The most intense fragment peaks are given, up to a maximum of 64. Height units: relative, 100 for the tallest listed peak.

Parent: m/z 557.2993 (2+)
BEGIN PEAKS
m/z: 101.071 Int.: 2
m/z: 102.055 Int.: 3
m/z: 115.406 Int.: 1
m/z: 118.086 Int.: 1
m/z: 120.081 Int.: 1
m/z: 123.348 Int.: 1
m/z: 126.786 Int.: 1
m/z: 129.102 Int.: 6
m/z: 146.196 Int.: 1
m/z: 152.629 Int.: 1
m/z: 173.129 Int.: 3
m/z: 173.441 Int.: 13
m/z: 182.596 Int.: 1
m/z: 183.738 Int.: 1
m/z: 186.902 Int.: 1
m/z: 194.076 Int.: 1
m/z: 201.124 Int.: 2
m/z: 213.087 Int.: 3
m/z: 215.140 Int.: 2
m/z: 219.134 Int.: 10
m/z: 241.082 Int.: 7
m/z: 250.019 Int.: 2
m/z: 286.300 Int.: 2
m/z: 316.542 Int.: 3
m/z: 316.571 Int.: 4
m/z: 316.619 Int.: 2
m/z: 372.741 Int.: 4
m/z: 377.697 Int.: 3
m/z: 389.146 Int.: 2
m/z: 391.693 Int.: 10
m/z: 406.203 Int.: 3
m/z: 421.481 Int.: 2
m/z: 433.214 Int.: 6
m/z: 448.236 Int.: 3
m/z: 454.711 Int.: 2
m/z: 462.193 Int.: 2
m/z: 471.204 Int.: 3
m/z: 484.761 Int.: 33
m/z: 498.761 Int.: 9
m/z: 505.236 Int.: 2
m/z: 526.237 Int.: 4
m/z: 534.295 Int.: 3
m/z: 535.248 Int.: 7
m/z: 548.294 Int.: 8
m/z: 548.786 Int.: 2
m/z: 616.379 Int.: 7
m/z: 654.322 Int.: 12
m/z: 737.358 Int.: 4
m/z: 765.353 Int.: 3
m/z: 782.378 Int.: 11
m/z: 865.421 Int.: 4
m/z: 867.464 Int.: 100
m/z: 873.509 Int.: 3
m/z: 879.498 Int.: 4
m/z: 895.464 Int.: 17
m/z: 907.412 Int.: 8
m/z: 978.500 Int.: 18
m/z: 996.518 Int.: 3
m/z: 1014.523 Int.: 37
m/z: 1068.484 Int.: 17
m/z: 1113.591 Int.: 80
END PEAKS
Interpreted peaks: 101.071 (Imm-Q) | 102.055 (Imm-E) | 118.086 (y1) | 201.124 (y2-H2O) | 213.087 (a2) | 219.134 (y2) | 241.082 (b2) | 372.741 (y6 2+) | 391.693 (b6 2+) | 448.236 (b7 2+) | 498.761 (b8 2+) | 548.294 (precursor-H2O 2+) | 548.786 (precursor-NH3 2+) | 616.379 (y5) | 654.322 (b5) | 765.353 (b6-NH3) | 782.378 (b6) | 867.464 (a7) | 873.509 (y7) | 895.464 (b7) | 978.500 (b8-H2O) | 996.518 (b8) | 1113.591 (precursor)
Proposed peptide: [Gln->pyro-Glu]-QEEKRQLTV (99%)
Chemical formula: C47H80N14O17; Error: +1.3 ppm; Matched intensity: 62%; Cleavages seen: 7 of 8; Source protein: KN motif and ankyrin repeat domain-containing protein 2 (KANK2, Q63ZY3); Residues: 220-228; Observed mass: 1112.584 Da

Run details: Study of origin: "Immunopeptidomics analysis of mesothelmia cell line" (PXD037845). The biological material was derived from Homo sapiens. These peptides were analyzed without prior protease digestion. Spectra from Orbitrap Fusion.